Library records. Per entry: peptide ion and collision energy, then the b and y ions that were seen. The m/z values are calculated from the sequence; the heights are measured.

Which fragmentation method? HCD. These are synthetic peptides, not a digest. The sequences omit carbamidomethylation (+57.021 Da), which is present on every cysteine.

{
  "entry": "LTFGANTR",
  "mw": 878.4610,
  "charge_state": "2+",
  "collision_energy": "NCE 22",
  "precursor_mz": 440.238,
  "MZ": [215.139, 333.172, 383.696, 390.210, 461.247, 518.268, 665.337, 766.384],
  "y": [400, 340, 80, 30, 70, 420, 999, 180],
  "ion": ["b2", "y6^2", "y7^2", "y3", "y4", "y5", "y6", "y7"]
}

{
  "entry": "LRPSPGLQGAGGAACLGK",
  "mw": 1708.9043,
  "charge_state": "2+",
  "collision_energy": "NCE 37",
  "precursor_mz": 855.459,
  "MZ": [147.113, 204.134, 270.192, 317.218, 453.761, 454.277, 477.249, 546.301, 548.286, 608.352, 628.824, 721.436, 849.494, 1034.574, 1091.596, 1162.633, 1233.670, 1393.700],
  "y": [460, 999, 300, 529, 120, 140, 470, 200, 150, 140, 150, 180, 110, 180, 440, 340, 559, 450],
  "ion": ["y1", "y2", "b2", "y3", "b9^2", "b4", "y4", "b12^2", "y5", "b6", "y14^2", "b7", "b8", "b11", "b12", "b13", "b14", "b15"]
}

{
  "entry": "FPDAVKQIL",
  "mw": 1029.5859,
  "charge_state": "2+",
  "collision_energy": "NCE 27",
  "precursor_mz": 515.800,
  "MZ": [132.102, 245.128, 245.186, 360.155, 373.245, 393.711, 431.193, 442.266, 450.253, 501.340, 530.261, 600.408, 658.356, 671.445, 786.472, 883.525, 899.499],
  "y": [111, 111, 86, 62, 25, 49, 49, 999, 234, 86, 86, 49, 74, 62, 234, 99, 99],
  "ion": ["y1", "b2", "y2", "b3", "y3", "b7^2", "b4", "y8^2", "b8^2", "y4", "b5", "y5", "b6", "y6", "y7", "y8", "b8"]
}

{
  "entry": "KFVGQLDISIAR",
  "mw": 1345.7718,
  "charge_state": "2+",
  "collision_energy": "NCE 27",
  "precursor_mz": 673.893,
  "MZ": [175.119, 276.171, 375.239, 446.272, 559.356, 609.846, 673.403, 674.383, 787.467, 788.430, 915.526, 972.547, 1071.616, 1218.684],
  "y": [20, 30, 30, 20, 40, 10, 90, 999, 40, 20, 20, 110, 110, 60],
  "ion": ["y1", "b2", "b3", "y4", "y5", "y11^2", "b6", "y6", "y7", "b7", "y8", "y9", "y10", "y11"]
}

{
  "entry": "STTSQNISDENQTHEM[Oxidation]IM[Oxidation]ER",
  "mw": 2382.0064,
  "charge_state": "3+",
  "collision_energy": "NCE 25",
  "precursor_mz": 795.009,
  "MZ": [189.087, 451.197, 505.225, 619.268, 660.787, 725.308, 782.822, 826.338, 882.880, 939.901, 1003.931, 1047.447, 1097.971],
  "y": [94, 31, 31, 47, 31, 62, 109, 999, 281, 484, 187, 281, 187],
  "ion": ["b2", "y3", "b5", "b6", "y10^2", "y11^2", "y12^2", "y13^2", "y14^2", "y15^2", "y16^2", "y17^2", "y18^2"]
}

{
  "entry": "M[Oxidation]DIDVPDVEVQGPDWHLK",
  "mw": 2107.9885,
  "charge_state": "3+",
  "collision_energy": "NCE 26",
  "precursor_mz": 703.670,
  "MZ": [147.113, 263.070, 376.154, 398.211, 426.722, 490.751, 491.181, 583.335, 590.249, 654.341, 687.302, 698.362, 760.381, 795.415, 802.329, 809.915, 852.436, 867.428, 901.397, 923.970, 980.495, 981.484, 1030.440, 1079.563, 1208.606],
  "y": [114, 371, 371, 29, 57, 57, 257, 143, 514, 57, 57, 285, 999, 228, 143, 228, 885, 485, 114, 143, 371, 171, 257, 200, 114],
  "ion": ["y1", "b2", "b3", "y6^2", "y7^2", "y8^2", "b4", "y4", "b5", "y11^2", "b6", "y5", "y13^2", "y6", "b7", "y14^2", "y7", "y15^2", "b8", "y16^2", "y8", "y17^2", "b9", "y9", "y10"]
}

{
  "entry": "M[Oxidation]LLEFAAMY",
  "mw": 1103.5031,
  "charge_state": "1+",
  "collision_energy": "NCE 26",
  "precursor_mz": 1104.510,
  "MZ": [261.127, 313.122, 374.211, 384.159, 455.196, 503.253, 602.264, 650.322, 721.359, 731.307, 792.396, 844.391, 923.437],
  "y": [220, 60, 310, 40, 30, 360, 80, 320, 539, 60, 999, 60, 519],
  "ion": ["b2", "y2", "b3", "y3", "y4", "b4", "y5", "b5", "b6", "y6", "b7", "y7", "b8"]
}

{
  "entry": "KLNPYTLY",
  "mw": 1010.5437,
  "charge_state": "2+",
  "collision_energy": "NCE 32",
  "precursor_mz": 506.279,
  "MZ": [182.081, 295.165, 356.229, 359.200, 453.282, 616.345, 717.393, 830.477],
  "y": [999, 117, 182, 117, 104, 130, 350, 259],
  "ion": ["y1", "y2", "b3", "b6^2", "b4", "b5", "b6", "b7"]
}

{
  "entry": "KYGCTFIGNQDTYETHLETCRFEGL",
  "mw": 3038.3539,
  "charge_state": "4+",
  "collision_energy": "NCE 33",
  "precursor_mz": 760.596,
  "MZ": [132.102, 189.123, 292.166, 305.636, 311.171, 349.187, 379.171, 435.713, 509.218, 521.245, 585.274, 610.265, 621.336, 631.303, 681.827, 693.311, 746.348, 757.334, 781.366, 827.880, 870.418, 878.404, 882.414, 927.439, 935.917, 999.947, 1011.456, 1041.482, 1056.968, 1085.479, 1124.541, 1142.021, 1261.599, 1362.647],
  "y": [110, 80, 80, 50, 10, 50, 50, 20, 140, 20, 60, 559, 70, 390, 330, 70, 260, 999, 140, 370, 340, 460, 310, 290, 400, 90, 490, 90, 40, 160, 360, 30, 160, 90],
  "ion": ["y1", "y2", "b2", "b5^2", "y5^2", "b3", "b6^2", "b7^2", "b4", "b9^2", "b10^2", "b5", "y5", "y10^2", "y11^2", "b12^2", "y12^2", "b6", "y6", "y13^2", "b7", "y14^2", "y7", "b8", "y15^2", "y16^2", "y8", "b9", "y17^2", "y18^2", "y9", "y19^2", "y10", "y11"]
}

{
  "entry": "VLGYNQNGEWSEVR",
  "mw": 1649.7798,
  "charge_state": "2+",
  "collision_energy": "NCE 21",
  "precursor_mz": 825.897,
  "MZ": [175.119, 213.160, 270.181, 274.187, 403.230, 433.245, 490.262, 547.287, 609.779, 675.346, 676.341, 691.310, 719.821, 776.363, 789.389, 805.384, 862.405, 975.453, 976.448, 1104.507, 1218.550, 1438.635],
  "y": [230, 307, 154, 230, 154, 154, 461, 154, 230, 154, 461, 230, 999, 461, 77, 77, 461, 77, 538, 307, 538, 384],
  "ion": ["y1", "b2", "b3", "y2", "y3", "b4", "y4", "b5", "y10^2", "b6", "y5", "y11^2", "y12^2", "y13^2", "b7", "y6", "y7", "b9", "y8", "y9", "y10", "y12"]
}

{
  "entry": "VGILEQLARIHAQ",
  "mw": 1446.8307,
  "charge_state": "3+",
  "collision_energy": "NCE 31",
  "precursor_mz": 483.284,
  "MZ": [147.076, 157.097, 218.114, 270.181, 355.172, 468.257, 468.772, 533.294, 589.836, 624.358, 646.378, 674.888, 695.395, 808.479, 824.488, 936.537, 1065.580, 1178.664],
  "y": [70, 100, 160, 90, 120, 40, 130, 340, 819, 60, 200, 999, 160, 120, 40, 90, 70, 30],
  "ion": ["y1", "b2", "y2", "b3", "y3", "y4", "y8^2", "y9^2", "y10^2", "y5", "y11^2", "y12^2", "y6", "y7", "b8", "y8", "y9", "y10"]
}